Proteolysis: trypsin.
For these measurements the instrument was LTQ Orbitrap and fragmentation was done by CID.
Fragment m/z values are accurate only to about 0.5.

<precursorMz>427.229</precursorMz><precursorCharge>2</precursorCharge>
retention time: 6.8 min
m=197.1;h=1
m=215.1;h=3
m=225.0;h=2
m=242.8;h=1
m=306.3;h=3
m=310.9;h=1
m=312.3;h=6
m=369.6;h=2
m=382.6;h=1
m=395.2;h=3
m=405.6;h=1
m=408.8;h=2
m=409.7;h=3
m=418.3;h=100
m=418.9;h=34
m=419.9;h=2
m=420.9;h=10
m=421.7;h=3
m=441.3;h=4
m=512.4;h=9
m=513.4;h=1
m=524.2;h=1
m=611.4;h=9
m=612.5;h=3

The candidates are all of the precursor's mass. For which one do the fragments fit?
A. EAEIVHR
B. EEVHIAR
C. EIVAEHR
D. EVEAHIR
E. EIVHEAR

Candidate C, EIVAEHR.

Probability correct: 0.95
Matched peaks: 312.3 = y2 +HR, 441.3 = y3 +E, 512.4 = y4 +A, 611.4 = y5 +V, 306.3 = y5 2+, 395.2 = b4-H2O, 215.1 = a2, 418.3 = precursor-H2O 2+, 513.4 = y4 13C, 612.5 = y5 13C